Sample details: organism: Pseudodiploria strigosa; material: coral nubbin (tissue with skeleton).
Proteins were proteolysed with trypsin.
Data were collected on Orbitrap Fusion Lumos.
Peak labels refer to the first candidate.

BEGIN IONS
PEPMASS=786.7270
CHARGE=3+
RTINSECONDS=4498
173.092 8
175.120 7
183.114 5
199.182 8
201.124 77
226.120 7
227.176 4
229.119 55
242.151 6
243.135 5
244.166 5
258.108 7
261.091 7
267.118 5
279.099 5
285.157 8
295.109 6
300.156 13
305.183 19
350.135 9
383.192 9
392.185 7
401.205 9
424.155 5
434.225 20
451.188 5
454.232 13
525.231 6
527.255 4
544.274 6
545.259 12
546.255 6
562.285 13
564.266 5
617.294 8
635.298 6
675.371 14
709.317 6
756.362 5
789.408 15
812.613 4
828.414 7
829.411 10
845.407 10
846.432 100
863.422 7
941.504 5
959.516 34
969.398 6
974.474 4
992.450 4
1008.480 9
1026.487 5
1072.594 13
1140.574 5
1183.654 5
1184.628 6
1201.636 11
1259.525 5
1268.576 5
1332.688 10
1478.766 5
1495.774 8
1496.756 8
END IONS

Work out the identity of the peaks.
305.183 = y3 +GTK, 434.225 = y4 +E, 562.285 = y5 +Q, 675.371 = y6 +L, 789.408 = y7 +N, 846.432 = y8 +G, 959.516 = y9 +L, 1072.594 = y10 +L, 1201.636 = y11 +E, 1332.688 = y12 +M, 1495.774 = y13 +Y, 229.119 = b2 +DL, 300.156 = b3 +A, 401.205 = b4 +T, 635.298 = b6 +AY, 863.422 = b8 +DI, 1026.487 = b9 +Y, 544.274 = y5-18, 545.259 = y5-17, 828.414 = y8-18, 829.411 = y8-17, 941.504 = y9-18, 1183.654 = y11-18, 1184.628 = y11-17, 383.192 = b4-18, 454.232 = b5-18, 617.294 = b6-18, 845.407 = b8-18, 1008.480 = b9-18, 1268.576 = b11-18, 201.124 = a2, 173.092 = int. AT, 199.182 = int. LL-28, 227.176 = int. LL, 242.151 = int. LQ, 243.135 = int. EL, 258.108 = int. QE, 261.091 = int. ME, 267.118 = int. YM-28, 279.099 = int. YD, 285.157 = int. LGN, 295.109 = int. YM, 350.135 = int. AYD, 392.185 = int. YDI, 424.155 = int. YME

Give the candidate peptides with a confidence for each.
DLATAYDIYMELLGNLQEGTK 0.99